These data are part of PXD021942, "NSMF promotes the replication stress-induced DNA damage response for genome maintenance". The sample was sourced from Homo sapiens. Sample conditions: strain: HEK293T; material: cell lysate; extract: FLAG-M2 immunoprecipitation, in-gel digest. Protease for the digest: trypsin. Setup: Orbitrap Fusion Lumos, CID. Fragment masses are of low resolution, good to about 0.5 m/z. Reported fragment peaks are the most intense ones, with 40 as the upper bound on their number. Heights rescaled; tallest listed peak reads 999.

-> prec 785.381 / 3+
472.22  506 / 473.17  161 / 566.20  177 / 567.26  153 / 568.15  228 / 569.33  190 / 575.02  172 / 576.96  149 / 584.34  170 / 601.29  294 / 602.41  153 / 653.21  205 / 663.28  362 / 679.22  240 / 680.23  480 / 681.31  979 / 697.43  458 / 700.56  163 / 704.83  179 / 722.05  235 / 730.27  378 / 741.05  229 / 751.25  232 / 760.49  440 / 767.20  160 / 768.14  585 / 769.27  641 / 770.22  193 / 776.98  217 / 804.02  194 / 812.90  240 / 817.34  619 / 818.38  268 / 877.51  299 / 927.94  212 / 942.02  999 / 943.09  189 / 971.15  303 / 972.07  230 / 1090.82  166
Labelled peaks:
mz,ion
472.22,y4+
601.29,y5+ +E
730.27,y6+ +E
817.34,y7+ +S
769.27,b14++
812.90,b15++ +S
877.51,b16++ +E
942.02,b17++ +E
584.34,y5-NH3+
760.49,b14-H2O++
804.02,b15-H2O++
473.17,y4+ isotope
818.38,y7+ isotope
ID: RLSLVSN(deam)GC(cam)YEGSLSEEPSIR (0.75)
Neutral mass: 2353.121 Da